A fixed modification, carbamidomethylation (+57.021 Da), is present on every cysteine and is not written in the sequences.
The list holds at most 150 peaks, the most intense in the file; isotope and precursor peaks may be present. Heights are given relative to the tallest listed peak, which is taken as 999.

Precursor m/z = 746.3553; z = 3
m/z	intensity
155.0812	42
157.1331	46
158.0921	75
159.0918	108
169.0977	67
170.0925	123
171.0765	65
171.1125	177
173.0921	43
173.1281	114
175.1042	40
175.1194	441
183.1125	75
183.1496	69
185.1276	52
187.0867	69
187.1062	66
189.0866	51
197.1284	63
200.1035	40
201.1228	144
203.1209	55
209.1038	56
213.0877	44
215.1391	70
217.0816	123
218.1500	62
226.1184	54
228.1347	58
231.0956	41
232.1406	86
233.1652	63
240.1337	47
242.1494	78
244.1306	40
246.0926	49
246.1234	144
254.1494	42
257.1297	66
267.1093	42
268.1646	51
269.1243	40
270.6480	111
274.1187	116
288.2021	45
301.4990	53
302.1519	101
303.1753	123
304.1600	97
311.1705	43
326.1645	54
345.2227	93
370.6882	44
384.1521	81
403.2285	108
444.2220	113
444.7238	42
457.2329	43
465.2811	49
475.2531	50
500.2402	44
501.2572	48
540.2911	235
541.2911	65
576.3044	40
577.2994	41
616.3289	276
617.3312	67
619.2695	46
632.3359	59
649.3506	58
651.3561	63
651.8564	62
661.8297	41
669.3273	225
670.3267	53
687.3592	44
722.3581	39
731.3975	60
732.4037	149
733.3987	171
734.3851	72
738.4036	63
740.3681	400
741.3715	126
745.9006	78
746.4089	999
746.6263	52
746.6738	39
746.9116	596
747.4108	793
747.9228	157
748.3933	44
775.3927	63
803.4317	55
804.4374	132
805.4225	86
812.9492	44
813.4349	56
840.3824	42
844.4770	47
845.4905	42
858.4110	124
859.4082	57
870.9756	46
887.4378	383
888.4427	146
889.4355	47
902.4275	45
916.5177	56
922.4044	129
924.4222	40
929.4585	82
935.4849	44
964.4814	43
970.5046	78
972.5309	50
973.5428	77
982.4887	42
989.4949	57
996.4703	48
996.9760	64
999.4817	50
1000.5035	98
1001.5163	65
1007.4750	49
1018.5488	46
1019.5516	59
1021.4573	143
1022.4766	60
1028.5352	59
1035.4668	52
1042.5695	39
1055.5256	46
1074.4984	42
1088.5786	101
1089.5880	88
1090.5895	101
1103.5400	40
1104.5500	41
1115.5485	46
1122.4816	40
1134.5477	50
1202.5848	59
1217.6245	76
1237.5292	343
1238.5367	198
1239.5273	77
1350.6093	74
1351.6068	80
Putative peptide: TDYPRDSSLSDLFAEHVER (confident, 99%)
Elemental formula: C96H145N27O35; Matched intensity: 29%; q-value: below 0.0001
Annotation:
175.1194	y1
740.3681	y6
887.4378	y7
1237.5292	b11
540.2911	y4
669.3273	y5
1238.5367	b11 isotope
888.4427	y7 isotope
922.4044	b8
741.3715	y6 isotope
217.0816	b2
444.2220	y7++
270.6480	y4++
403.2285	y3
1000.5035	y8
304.1600	y2
929.4585	y16++
1351.6068	b12 isotope
158.0921	y1-NH3
1350.6093	b12
541.2911	y4 isotope
1202.5848	y10
326.1645	y5-H2O++
670.3267	y5 isotope
1035.4668	b9
189.0866	a2
1007.4750	a9
1115.5485	y9
619.2695	b11++
370.6882	y6++
840.3824	b15-H2O++
444.7238	y7++ isotope
722.3581	y6-H2O

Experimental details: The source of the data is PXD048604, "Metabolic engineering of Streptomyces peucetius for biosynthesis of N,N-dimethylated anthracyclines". The origin of the sample is Streptomyces peucetius subsp. caesius. The proteins underwent trypsin digestion. Instrument used: Q Exactive HF. Fragmentation used: HCD.